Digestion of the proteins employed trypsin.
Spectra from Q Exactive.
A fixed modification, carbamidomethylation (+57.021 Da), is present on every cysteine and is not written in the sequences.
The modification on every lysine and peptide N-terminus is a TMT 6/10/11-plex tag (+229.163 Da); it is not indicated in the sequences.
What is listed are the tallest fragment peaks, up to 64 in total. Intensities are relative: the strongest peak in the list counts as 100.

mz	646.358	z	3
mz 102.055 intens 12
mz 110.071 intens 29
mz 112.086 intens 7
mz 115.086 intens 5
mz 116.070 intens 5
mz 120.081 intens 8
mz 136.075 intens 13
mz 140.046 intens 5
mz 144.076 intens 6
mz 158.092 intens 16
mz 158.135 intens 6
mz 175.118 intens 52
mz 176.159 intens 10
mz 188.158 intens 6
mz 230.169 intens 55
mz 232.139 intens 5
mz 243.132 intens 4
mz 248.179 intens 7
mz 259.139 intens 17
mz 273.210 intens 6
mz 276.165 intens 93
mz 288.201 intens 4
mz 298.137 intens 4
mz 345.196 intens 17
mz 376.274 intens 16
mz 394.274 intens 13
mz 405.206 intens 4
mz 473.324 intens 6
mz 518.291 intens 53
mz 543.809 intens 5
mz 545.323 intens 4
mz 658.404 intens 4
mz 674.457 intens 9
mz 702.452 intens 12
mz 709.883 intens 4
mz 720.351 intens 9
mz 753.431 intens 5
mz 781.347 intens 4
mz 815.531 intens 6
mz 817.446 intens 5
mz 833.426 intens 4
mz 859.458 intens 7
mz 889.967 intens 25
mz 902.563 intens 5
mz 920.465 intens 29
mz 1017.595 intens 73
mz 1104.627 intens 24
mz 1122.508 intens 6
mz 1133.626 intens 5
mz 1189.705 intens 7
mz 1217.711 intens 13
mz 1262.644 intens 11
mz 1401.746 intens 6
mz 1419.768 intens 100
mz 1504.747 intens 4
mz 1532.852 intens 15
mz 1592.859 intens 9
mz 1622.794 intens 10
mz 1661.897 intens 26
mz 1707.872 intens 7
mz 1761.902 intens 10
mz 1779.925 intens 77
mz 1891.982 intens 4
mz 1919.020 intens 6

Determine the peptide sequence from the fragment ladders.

Precursor at m/z 646.358 and 3+, hence neutral mass 1936.052 Da.

With water plus a proton (19.018) as the starting point, the y ladder from the C-terminus reads:
y1 175.118: +156.100 = R
y2 276.165: +101.047 = T
y3 405.206: +129.041 = E
y4 518.291: +113.085 = L/I
y6 720.351: +202.060 = tentatively A + M, or D + S, order unknown
y7 833.426: +113.075 = L/I
y8 920.465: +87.039 = S
y 1592.859: +672.394 = a gap, left open
Remaining mass between the last y ion and MH+: 344.20 = D with the terminal +229.16

Here is the b series, read from the N-terminus and starting from a proton (1.007):
b1 345.196: +344.189 = D with the terminal +229.16
b2 702.452: +357.256 = K(+229.16)
b3 815.531: +113.079 = L/I
b4 902.563: +87.032 = S
b5 1017.595: +115.032 = D
b6 1104.627: +87.032 = S
b7 1217.711: +113.084 = L/I
b9 1419.768: +202.057 = tentatively D + S, order unknown
b10 1532.852: +113.084 = L/I
b11 1661.897: +129.045 = E
Gap between the last b ion and the whole peptide (MH+, less water): 257.15 = tentatively R + T, order unknown

Combined: DKLSDSL[gap 202.057]LETR. These steps give only the mass of each gap. Each L may be isoleucine.

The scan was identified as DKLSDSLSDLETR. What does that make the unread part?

202.057 Da is SD, whose residues add up to 202.059.
Whole peptide: calculated 1936.052 Da, measured 1936.052.

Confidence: high, 99%
Peak annotations: 102.055 [immonium E] | 112.086 [immonium R-17] | 158.092 [y1-17] | 175.118 [y1] | 230.169 [intact tag] | 243.132 [internal LE] | 259.139 [y2-17] | 276.165 [y2] | 345.196 [b1] | 405.206 [y3] | 518.291 [y4] | 543.809 [b6-18^2+] | 674.457 [a2] | 702.452 [b2] | 720.351 [y6] | 815.531 [b3] | 833.426 [y7] | 902.563 [b4] | 920.465 [y8] | 1017.595 [b5] | 1104.627 [b6] | 1217.711 [b7] | 1401.746 [b9-18] | 1419.768 [b9] | 1532.852 [b10] | 1592.859 [y12] | 1661.897 [b11]